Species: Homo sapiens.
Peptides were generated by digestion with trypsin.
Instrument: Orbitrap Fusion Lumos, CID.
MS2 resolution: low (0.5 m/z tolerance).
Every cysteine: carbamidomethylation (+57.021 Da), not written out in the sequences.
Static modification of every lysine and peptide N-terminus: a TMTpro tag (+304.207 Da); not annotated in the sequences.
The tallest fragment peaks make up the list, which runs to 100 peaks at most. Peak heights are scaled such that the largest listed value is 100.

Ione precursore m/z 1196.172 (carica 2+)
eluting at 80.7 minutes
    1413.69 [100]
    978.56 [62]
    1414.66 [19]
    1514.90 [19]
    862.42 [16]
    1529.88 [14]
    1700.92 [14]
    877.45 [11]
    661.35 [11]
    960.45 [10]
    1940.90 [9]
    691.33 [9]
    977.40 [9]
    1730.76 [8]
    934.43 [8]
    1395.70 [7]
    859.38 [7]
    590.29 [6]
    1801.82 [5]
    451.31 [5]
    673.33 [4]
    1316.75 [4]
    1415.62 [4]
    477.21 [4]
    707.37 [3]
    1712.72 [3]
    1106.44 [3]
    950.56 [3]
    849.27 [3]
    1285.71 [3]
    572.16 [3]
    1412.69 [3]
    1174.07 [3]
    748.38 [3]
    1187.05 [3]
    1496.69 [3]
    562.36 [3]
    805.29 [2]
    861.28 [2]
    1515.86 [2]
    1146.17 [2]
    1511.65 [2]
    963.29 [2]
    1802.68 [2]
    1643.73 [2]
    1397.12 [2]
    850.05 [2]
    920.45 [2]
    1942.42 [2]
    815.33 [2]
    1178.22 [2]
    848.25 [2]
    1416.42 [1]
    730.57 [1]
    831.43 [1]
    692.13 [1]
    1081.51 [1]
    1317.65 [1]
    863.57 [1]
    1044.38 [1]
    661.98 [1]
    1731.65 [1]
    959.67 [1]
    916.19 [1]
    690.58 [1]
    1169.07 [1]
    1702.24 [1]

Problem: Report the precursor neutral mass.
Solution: From (m/z − 1.00728) × 2 we get 2390.329 Da.

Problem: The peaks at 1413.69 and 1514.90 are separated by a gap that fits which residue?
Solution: The match is threonine (T): gap 101.21, residue mass 101.05.

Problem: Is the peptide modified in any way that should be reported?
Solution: Negative.

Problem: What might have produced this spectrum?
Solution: {"ATLTWTPPLEDGGSPIK": 0.99}

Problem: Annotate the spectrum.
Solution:
451.31,y1+
477.21,b2+
562.36,a3+
572.16,b3-H2O+
590.29,b3+
661.35,y3+
673.33,b4-H2O+
691.33,b4+
707.37,y11++
748.38,y4+
805.29,y5+
859.38,b5-H2O+
862.42,y6+
863.57,y6+ iso1
877.45,b5+
950.56,a6+
960.45,b6-H2O+ or y7-NH3+
977.40,y7+
978.56,b6+
1106.44,y8+
1187.05,precursor-H2O++
1285.71,b9+
1316.75,y10+
1317.65,y10+ iso1
1395.70,y11-H2O+
1413.69,y11+
1496.69,y12-H2O+
1511.65,b11-H2O+
1514.90,y12+
1515.86,y12+ iso1
1529.88,b11+
1643.73,b13+
1700.92,y13+
1712.72,b14-H2O+
1730.76,b14+
1731.65,b14+ iso1
1801.82,y14+
1802.68,y14+ iso1
1940.90,b16+

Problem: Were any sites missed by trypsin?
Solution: No site was missed.